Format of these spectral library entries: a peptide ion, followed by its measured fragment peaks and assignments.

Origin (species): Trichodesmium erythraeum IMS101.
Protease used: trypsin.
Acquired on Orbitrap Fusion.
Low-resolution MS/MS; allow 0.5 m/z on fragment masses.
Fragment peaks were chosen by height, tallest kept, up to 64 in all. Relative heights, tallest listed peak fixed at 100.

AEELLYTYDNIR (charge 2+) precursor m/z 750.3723
-----
1462.7 <14%>
1461.7 <17%>
1170.6 <16%> (y9)
1058.5 <27%> (y8 isotope)
1057.5 <37%> (y8)
945.4 <29%> (y7 isotope)
944.4 <100%> (y7)
936.5 <30%>
935.4 <32%>
791.3 <13%>
789.4 <16%>
781.4 <42%> (y6)
755.4 <13%>
746.3 <12%>
729.0 <12%>
728.4 <19%>
719.9 <21%>
713.3 <14%>
712.2 <14%>
711.0 <19%>
708.7 <18%>
706.8 <20%>
706.3 <47%>
697.8 <15%>
697.3 <17%>
691.3 <12%>
689.4 <15%>
687.3 <20%>
685.3 <15%>
684.8 <53%>
684.3 <66%>
682.2 <20%>
680.3 <30%> (y5)
676.4 <18%>
675.8 <16%>
669.7 <13%>
669.3 <40%>
668.7 <16%>
666.3 <14%>
660.8 <19%>
660.3 <14%>
659.3 <12%>
649.7 <15%>
645.3 <13%>
643.7 <28%>
613.3 <15%>
562.2 <14%>
527.2 <12%>
517.2 <15%> (y4)
449.2 <12%>
443.2 <15%> (b4)
415.2 <12%> (a4)
402.2 <42%> (y3)
385.2 <12%> (y3-NH3)
364.2 <13%>
330.1 <56%> (b3)
329.1 <16%>
259.1 <15%>
233.1 <51%>
213.2 <16%>
201.1 <49%> (b2)
175.1 <26%> (y1)
173.1 <32%> (a2)
136.1 <21%> (imm(Y))
-----
Probability: 0.99